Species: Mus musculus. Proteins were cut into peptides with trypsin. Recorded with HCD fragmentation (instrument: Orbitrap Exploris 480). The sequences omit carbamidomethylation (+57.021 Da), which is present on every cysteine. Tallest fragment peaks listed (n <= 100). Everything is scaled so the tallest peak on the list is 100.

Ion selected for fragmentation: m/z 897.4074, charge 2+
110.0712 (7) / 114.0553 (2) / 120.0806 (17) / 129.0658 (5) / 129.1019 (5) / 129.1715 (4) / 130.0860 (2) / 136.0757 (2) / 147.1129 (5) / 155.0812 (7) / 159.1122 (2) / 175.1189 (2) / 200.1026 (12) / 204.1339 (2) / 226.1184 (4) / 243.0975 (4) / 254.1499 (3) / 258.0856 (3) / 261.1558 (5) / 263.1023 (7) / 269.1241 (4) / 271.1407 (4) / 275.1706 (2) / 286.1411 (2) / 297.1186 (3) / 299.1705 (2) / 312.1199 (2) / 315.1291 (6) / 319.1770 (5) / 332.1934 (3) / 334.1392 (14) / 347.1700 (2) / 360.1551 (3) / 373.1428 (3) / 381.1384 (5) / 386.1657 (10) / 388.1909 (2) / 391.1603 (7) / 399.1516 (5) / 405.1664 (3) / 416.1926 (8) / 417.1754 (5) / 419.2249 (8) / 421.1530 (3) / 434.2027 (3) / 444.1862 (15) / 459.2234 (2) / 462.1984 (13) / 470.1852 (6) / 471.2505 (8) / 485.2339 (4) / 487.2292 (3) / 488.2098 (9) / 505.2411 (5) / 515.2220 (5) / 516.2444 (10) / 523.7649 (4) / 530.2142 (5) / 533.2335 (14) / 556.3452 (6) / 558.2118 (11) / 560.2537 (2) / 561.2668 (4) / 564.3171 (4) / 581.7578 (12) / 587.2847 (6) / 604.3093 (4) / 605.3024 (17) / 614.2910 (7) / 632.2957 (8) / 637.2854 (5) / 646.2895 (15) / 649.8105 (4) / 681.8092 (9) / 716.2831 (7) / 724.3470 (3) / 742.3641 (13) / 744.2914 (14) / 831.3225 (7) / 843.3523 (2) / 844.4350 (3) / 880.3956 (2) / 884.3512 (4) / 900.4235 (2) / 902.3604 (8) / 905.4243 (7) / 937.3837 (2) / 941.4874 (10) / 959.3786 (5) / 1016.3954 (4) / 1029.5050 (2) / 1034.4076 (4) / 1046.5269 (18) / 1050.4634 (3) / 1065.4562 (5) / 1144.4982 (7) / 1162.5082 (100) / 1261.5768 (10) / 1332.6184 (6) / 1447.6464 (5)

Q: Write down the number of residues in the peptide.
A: It has 17 residues.

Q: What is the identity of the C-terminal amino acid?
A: K, that is, lysine.

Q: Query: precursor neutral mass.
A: Evaluating 2 × (m/z − 1.00728) gives 1792.800 Da.

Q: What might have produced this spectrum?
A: AGAFDAVPCYHWSAGGK
How sure: 0.99
Other possibilities: -

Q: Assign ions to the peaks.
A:
ion	m/z
Imm-H	110.0712
Imm-F	120.0806
b2	129.0658
y1-18	129.1019
y1-17	130.0860
Imm-Y	136.0757
y1	147.1129
b3	200.1026
y2	204.1339
y3	261.1558
internal-FD	263.1023
internal-DAV	286.1411
a4	319.1770
y4	332.1934
internal-AFD	334.1392
b4	347.1700
internal-GAFD	391.1603
y5	419.2249
internal-PCY	421.1530
a5	434.2027
b5-18	444.1862
b5	462.1984
a6	505.2411
b6-18	515.2220
b6	533.2335
internal-PCYH	558.2118
y10^2	581.7578
y6	605.3024
b7-18	614.2910
y7-18	724.3470
y7	742.3641
internal-PCYHW	744.2914
internal-PCYHWS	831.3225
y8	905.4243
y9	1065.4562
y10-18	1144.4982
y10	1162.5082
y11	1261.5768
y12	1332.6184
y13	1447.6464